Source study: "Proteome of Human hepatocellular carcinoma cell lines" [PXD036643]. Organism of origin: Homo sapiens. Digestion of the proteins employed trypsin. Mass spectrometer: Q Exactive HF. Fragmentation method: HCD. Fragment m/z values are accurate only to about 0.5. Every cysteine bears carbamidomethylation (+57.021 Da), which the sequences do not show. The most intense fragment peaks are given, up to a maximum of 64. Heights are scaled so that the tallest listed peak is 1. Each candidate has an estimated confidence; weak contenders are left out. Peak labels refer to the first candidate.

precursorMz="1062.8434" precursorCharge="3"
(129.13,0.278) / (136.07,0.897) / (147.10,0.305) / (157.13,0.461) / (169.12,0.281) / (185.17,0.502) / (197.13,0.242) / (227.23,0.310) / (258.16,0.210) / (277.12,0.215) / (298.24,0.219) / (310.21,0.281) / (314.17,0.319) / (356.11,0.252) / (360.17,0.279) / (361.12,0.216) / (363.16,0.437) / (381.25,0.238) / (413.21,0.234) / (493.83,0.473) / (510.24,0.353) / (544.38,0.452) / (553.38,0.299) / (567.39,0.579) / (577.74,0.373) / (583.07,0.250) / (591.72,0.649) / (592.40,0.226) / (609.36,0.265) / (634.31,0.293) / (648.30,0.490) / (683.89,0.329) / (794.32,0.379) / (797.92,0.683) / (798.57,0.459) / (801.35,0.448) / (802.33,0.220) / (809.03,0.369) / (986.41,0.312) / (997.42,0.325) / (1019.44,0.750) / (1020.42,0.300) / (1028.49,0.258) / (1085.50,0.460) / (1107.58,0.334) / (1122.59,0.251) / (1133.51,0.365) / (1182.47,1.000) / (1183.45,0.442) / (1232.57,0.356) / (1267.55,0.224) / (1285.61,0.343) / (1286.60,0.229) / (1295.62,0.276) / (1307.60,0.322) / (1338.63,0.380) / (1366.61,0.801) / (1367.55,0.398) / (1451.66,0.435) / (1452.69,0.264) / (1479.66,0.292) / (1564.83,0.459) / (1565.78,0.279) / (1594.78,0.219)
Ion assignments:
147.10 → y1
363.16 → y3
609.36 → y5
794.32 → y7
1028.49 → y9
1085.50 → y10
1285.61 → y12
1594.78 → y15
797.92 → y15^2
185.17 → b2
314.17 → b3
1019.44 → b10
1182.47 → b11
1295.62 → b12
1366.61 → b13
1479.66 → b14
129.13 → y1-18
258.16 → y2-18
157.13 → a2
1267.55 → y12-18 or a12
136.07 → Imm-Y
1020.42 → b10+i
1183.45 → b11+i
1286.60 → y12+i
1367.55 → b13+i
Leading candidate: SPEEGAETPVYLALLPPDAEGPHGQFVSEK with a sodium ion in place of a proton (+21.982 Da) (unlocalised)
Certainty: very likely
Protein: Carbonyl reductase [NADPH] 1 (CBR1, P16152) | Protein positions: 243-272 | Precursor neutral mass: 3185.508 Da